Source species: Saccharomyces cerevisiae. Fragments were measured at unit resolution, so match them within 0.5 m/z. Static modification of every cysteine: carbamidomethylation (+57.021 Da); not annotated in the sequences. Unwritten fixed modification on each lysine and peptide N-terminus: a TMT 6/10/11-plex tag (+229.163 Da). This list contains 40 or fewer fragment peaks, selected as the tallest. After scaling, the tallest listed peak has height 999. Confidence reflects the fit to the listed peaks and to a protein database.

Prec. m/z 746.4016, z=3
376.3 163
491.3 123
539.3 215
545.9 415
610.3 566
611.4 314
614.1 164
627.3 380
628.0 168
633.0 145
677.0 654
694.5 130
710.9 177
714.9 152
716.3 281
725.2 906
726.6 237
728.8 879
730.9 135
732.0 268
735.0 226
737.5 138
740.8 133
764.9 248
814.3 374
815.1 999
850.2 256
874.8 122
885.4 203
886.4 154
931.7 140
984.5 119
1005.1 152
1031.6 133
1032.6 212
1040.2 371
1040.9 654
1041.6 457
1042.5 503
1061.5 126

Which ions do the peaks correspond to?
376.3 y1 +K, 539.3 y2 +Y, 610.3 y3 +A, 725.2 y4 +D, 885.4 y5 +C, 984.5 y6 +V, 491.3 b2 +TC, 545.9 b5++ +LKE, 627.3 b6++ +Y, 677.0 b7++ +V, 814.3 b9++ +CD, 850.2 b10++ +A, 931.7 b11++ +Y

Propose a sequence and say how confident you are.
TCLKEYVCDAYK [0.99]

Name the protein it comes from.
Aspartate-semialdehyde dehydrogenase (HOM2, P13663), residues 277 to 288.

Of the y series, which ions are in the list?
y1, y2, y3, y4, y5 and y6.

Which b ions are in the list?
b2, b5, b6, b7, b9, b10 and b11.